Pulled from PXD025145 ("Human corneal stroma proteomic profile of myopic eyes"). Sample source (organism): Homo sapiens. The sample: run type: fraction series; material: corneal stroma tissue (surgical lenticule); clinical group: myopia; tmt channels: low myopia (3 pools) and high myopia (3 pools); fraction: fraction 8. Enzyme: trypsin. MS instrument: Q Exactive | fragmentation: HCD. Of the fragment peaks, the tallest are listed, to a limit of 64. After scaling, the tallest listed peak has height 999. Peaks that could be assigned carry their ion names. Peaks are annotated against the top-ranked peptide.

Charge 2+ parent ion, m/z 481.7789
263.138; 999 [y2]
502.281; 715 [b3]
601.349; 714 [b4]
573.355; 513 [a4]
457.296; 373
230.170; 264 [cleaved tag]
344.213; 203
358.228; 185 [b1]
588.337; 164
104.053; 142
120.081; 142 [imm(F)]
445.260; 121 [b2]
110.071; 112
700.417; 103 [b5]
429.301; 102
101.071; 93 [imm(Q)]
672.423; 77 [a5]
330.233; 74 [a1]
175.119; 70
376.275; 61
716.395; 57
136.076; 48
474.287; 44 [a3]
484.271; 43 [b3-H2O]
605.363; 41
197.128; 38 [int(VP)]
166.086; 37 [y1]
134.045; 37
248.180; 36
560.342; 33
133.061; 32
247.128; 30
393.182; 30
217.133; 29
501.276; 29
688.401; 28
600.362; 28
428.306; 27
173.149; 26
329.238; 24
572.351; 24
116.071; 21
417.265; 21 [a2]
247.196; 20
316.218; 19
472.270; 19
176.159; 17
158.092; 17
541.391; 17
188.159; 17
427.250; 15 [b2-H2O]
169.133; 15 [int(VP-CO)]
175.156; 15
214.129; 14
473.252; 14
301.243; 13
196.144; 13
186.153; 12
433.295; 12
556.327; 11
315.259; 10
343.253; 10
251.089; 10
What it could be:
1) [+229.1629]-QSGVVPF	95%
Mods: a TMT 6/10/11-plex tag on the N-terminus
Chemical formula: C42[13C]4H72N9[15N]O12
Theoretical neutral mass: 961.5436 Da
Precursor error: -0.3 ppm
Share of listed intensity explained: 67%
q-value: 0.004
From protein: Collagen alpha-3(VI) chain (COL6A3, P12111)
Residues: 965-971
Organism: Homo sapiens
Observed mass: 961.543 Da
Peptide ends: one end was not made by the enzyme
Residues the ladder does not order: none